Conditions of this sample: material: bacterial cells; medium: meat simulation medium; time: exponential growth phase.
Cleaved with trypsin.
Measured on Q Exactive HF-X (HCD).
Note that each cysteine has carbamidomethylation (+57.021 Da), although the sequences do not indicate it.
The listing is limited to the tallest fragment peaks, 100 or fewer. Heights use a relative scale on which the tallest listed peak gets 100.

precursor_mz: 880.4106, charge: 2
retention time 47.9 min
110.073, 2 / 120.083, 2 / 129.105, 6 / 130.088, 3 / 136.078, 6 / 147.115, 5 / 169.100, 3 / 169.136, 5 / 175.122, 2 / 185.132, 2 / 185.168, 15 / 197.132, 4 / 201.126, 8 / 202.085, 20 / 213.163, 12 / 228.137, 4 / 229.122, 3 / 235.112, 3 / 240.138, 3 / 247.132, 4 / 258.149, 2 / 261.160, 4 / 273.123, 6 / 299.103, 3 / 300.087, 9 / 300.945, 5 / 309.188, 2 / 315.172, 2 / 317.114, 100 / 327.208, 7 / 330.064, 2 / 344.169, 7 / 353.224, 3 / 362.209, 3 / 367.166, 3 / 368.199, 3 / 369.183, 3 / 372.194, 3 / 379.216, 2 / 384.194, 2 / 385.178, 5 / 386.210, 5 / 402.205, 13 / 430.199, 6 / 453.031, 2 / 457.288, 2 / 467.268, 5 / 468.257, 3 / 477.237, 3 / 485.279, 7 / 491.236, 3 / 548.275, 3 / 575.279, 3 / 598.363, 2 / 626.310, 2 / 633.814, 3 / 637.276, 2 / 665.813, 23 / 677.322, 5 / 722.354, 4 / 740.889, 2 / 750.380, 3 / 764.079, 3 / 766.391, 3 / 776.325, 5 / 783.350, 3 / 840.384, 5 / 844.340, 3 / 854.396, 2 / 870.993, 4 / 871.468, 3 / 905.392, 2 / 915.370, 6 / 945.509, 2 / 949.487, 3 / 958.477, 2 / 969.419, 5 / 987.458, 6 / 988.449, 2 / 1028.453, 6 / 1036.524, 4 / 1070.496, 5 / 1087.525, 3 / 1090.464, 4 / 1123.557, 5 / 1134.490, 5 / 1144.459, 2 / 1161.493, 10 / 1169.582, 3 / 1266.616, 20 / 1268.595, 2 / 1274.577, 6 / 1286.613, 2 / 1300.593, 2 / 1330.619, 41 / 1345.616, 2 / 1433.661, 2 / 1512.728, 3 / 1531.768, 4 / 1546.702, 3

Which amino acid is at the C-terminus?
Residue: lysine (K).

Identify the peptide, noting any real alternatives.
#1 SNDIPVM[+15.9949]FYEADTNK (prob. 0.99)

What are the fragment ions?
147.115 [y1] | 261.160 [y2] | 362.209 [y3] | 477.237 [y4] | 548.275 [y5] | 677.322 [y6] | 840.384 [y7] | 987.458 [y8] | 1134.490 [y9] | 1330.619 [y11] | 665.813 [y11 2+] | 722.354 [y12 2+] | 202.085 [b2] | 317.114 [b3] | 430.199 [b4] | 129.105 [y1-H2O] | 130.088 [y1-NH3] | 1070.496 [y9-CH4SO] | 1266.616 [y11-CH4SO] | 633.814 [y11-CH4SO 2+] | 299.103 [b3-H2O] | 300.087 [b3-NH3] | 402.205 [a4] | 169.136 [int PV-CO] | 197.132 [int PV] | 201.126 [int DI-CO] | 229.122 [int DI] | 344.169 [int PVM[+15.9949]] | 491.236 [int PVM[+15.9949]F] | 783.350 [int PVM[+15.9949]FYE] | 120.083 [imm. F] | 136.078 [imm. Y]

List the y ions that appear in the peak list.
y1, y2, y3, y4, y5, y6, y7, y8, y9, y11 and y12.